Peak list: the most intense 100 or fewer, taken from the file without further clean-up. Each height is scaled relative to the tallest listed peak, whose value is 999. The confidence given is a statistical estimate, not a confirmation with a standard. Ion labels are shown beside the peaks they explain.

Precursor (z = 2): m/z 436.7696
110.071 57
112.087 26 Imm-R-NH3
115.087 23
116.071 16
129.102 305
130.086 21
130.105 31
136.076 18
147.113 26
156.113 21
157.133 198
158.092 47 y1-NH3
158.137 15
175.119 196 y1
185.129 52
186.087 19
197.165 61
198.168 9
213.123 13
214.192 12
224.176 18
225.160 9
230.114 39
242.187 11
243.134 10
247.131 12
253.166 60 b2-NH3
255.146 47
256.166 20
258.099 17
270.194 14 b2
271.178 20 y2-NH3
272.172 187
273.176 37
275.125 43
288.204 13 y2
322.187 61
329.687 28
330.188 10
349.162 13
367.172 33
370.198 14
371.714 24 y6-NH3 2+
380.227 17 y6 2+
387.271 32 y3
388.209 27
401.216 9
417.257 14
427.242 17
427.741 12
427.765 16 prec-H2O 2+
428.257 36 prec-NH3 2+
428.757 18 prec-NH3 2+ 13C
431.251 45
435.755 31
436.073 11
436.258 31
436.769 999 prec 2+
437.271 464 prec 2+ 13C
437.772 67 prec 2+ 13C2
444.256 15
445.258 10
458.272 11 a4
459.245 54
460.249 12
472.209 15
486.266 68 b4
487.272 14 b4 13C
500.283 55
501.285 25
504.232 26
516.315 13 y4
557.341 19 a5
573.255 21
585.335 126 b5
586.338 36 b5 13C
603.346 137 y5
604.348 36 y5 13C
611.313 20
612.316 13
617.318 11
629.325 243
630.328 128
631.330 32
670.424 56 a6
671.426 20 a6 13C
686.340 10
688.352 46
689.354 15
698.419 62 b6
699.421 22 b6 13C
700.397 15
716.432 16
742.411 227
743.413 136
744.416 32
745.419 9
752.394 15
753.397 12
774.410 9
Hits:
#1 IRSEVIR (99%)
Mods: none
Molecular formula: C37H69N13O11
Error: +0.8 ppm
Matched intensity: 48%
Bonds covered: 6 of 6
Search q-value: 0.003
Measured neutral mass: 871.525 Da
Probable co-eluting peptide: KIEVEPR, 2+, precursor 435.76. Ions: b2 at 242.19, y2 at 272.17, y3 at 401.22, y4 at 500.28, y5 at 629.33, y6 at 742.41

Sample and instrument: Enzymatic digestion was performed using trypsin. The measurements used Orbitrap Exploris 480 as the mass spectrometer and HCD for fragmentation.